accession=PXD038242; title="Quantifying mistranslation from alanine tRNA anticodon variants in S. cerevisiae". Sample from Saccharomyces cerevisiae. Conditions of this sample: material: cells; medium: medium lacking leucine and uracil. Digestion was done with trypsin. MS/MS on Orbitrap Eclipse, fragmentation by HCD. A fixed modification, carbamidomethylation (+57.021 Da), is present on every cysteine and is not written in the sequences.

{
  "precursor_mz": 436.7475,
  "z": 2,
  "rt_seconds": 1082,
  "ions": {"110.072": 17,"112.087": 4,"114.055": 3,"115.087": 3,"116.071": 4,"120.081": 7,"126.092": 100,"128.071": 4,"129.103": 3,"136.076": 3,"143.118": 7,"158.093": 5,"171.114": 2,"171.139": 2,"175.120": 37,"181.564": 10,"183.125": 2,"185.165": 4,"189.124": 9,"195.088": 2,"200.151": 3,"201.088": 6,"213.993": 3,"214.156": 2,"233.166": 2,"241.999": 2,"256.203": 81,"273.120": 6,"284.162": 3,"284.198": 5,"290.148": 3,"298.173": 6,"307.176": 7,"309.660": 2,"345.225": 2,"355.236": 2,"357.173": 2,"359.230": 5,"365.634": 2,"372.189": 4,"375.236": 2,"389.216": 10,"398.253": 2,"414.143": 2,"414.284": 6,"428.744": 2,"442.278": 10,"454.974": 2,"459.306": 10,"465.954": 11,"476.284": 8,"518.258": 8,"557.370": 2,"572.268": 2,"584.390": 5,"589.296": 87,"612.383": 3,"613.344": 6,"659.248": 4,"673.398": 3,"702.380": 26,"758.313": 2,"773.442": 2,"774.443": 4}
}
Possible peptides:
  K[+42.0106]IAEVDR (confidence 0.98)
Molecular formula: C37H65N11O13 | Precursor error: +4.7 ppm | Explained intensity: 66% | Bond coverage: 6 of 6 | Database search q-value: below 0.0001 | Protein match: DNA replication licensing factor MCM6 (MCM6, P53091) | Position in protein: 919-925 | Taxon: Saccharomyces cerevisiae
Explained peaks: 126.09 Imm-K(ac)-NH3; 589.30 y5; 256.20 a2; 175.12 y1; 702.38 y6; 389.22 y3; 518.26 y4; 143.12 a1; 273.12 y2-NH3; 201.09 internal AE; 284.20 b2; 158.09 y1-NH3; 372.19 y3-NH3; 112.09 Imm-R-NH3; 290.15 y2; 355.24 b3; 572.27 y5-NH3